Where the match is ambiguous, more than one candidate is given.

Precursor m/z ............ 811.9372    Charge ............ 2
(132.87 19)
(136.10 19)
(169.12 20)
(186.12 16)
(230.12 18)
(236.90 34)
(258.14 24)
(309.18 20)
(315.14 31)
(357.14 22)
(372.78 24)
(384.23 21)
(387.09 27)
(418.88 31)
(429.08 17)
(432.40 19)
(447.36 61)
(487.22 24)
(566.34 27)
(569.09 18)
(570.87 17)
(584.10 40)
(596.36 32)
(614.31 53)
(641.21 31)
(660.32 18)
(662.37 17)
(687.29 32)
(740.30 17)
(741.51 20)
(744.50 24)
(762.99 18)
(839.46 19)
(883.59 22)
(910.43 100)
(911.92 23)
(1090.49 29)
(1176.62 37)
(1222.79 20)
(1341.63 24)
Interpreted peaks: {"447.36": "y5", "584.10": "y6", "641.21": "y7", "740.30": "y8", "839.46": "y9", "910.43": "y10", "357.14": "b3", "614.31": "b6", "883.59": "b9", "1176.62": "b12", "186.12": "y2-H2O", "566.34": "y6-H2O", "596.36": "b6-H2O", "169.12": "a2"}
Hits:
1. VPC[+57.0215]GSLVAVVGHVGSGK, firm, 99%
Modifications: carbamidomethylation on C3
Chemical formula: C70H119N21O21S
Share of listed intensity explained: 46%
Backbone bonds with an ion: 8 of 16
Protein match: ABC-type glutathione-S-conjugate transporter (abcc6a, E7F118)
Position in protein: 654-670
Observed mass: 1621.860 Da
Residues whose order the peaks leave open: V1-C3, G4-L6, V13-K17

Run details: The sample comes from Danio rerio. Peptides were produced with trypsin as the protease. How were the spectra acquired? On LTQ Orbitrap, using HCD. Fragments were measured at unit resolution, so match them within 0.5 m/z.